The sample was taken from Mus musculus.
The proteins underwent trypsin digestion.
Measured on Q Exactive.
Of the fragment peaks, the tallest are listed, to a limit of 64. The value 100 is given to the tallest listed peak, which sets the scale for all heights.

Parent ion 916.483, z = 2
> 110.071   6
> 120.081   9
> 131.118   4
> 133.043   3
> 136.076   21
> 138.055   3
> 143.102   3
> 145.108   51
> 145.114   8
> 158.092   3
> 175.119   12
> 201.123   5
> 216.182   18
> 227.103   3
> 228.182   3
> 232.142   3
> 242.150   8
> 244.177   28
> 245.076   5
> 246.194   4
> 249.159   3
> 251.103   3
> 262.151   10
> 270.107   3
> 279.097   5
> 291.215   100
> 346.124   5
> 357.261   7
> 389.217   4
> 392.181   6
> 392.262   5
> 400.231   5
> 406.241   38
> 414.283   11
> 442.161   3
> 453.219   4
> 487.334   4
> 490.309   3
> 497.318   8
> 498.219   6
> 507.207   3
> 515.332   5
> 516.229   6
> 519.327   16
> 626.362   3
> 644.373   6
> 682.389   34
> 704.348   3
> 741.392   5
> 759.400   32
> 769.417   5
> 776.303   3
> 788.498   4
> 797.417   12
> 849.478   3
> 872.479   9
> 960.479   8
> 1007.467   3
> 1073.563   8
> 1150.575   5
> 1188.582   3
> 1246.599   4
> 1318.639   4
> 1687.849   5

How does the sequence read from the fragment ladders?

With a charge of 2+, the precursor at m/z 916.483 amounts to 1830.951 Da as a neutral molecule.

y series, read from the C-terminus, beginning at water plus a proton (19.018):
y1 291.215: +272.197 = K(+144.10)
y2 406.241: +115.026 = D
y3 519.327: +113.086 = L/I
y4 682.389: +163.062 = Y
y5 797.417: +115.028 = D
y6 960.479: +163.062 = Y
y7 1073.563: +113.084 = L/I
y8 1188.582: +115.019 = D
MH+ - last y ion: 643.38 = an unread stretch

b series, read from the N-terminus, beginning at a proton (1.007):
b1 244.177: +243.170 = V with the terminal +144.10
b2 357.261: +113.084 = L/I
b3 414.283: +57.022 = G
b4 515.332: +101.049 = T
b5 644.373: +129.041 = E
b6 759.400: +115.027 = D
b7 872.479: +113.079 = L/I
b9 1150.575: +278.096 = possibly D + Y, or F + M (order not shown)

The match is [+144.1021]-VLGTEDLYDYIDK[+144.1021] (calculated mass 1830.949 Da). The ladders do not distinguish L from I.

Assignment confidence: high
Ion assignments:
mz,ion
136.076,imm Y
145.108,cleaved tag
216.182,a1
244.177,b1
245.076,internal-ED
251.103,internal-YD-28
279.097,internal-YD
291.215,y1
346.124,internal-TED
357.261,b2
389.217,y2-17
392.181,internal-DLY
406.241,y2
414.283,b3
442.161,internal-YDY
487.334,a4
497.318,b4-18
507.207,internal-DLYD
515.332,b4
519.327,y3
626.362,b5-18
644.373,b5
682.389,y4
741.392,b6-18
759.400,b6
797.417,y5
872.479,b7
960.479,y6
1073.563,y7
1150.575,b9
1188.582,y8